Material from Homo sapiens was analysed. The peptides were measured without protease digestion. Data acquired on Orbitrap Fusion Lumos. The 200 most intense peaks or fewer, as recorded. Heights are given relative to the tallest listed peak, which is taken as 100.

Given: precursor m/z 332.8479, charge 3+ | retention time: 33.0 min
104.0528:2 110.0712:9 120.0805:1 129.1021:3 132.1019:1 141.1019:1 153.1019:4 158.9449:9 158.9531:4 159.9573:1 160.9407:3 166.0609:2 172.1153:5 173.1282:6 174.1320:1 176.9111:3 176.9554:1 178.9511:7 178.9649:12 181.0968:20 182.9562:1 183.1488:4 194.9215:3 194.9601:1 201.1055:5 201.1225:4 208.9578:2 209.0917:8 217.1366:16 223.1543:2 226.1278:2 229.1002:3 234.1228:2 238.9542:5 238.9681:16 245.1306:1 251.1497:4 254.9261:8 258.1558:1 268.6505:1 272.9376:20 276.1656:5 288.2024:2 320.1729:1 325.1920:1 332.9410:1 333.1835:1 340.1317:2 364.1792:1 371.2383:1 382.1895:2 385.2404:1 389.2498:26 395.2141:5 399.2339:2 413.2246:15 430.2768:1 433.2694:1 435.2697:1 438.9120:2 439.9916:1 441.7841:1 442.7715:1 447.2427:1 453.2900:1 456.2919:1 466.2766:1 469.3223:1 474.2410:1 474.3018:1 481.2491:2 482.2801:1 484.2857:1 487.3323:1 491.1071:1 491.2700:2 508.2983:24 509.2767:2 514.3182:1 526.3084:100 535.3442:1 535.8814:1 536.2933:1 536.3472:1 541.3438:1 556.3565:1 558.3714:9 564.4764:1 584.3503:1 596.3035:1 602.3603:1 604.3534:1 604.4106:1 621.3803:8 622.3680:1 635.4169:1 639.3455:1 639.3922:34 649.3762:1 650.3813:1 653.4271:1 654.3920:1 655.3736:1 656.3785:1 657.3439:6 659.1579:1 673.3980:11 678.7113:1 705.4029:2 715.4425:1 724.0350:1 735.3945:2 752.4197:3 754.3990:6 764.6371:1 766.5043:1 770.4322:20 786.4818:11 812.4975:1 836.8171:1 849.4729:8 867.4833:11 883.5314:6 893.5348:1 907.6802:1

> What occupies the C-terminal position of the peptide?
Leucine or isoleucine (L/I).

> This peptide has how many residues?
Residues: 8.

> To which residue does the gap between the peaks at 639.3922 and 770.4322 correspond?
Between the peaks lies a gap of 131.0400, matching methionine (M), for which the residue mass is 131.0405.

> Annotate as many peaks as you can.
526.3084  y(4)
639.3922  y(5)
389.2498  y(3)
508.2983  y(4)-H2O
770.4322  y(6)
217.1366  int ML-CO
867.4833  y(7)
110.0712  immonium H
849.4729  y(7)-H2O
209.0917  b(2)-H2O
621.3803  y(5)-H2O
201.1055  int PM-CO
395.2141  int HTR
251.1497  int LH
229.1002  int PM
752.4197  y(6)-H2O
104.0528  immonium M
340.1317  b(3)-H2O
509.2767  y(4)-NH3
288.2024  y(2)
223.1543  int LH-CO
382.1895  int MLH
132.1019  y(1)
245.1306  int ML
258.1558  int TR
371.2383  y(3)-H2O
622.3680  y(5)-NH3

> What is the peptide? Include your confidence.
#1 EPMLHTRL, probability 0.99

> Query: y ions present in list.
y1, y2, y3, y4, y5, y6 and y7.

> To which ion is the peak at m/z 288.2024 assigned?
The peak at m/z 288.2024 belongs to y(2), i.e. the last 2 residues (RL), charge 1+.

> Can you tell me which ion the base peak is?
Ion y(4) is the peak at m/z 526.3084: the last 4 residues (HTRL), charge 1+.

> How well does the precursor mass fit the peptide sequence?
With a calculated m/z of 332.8480, the error comes to -0.4 ppm.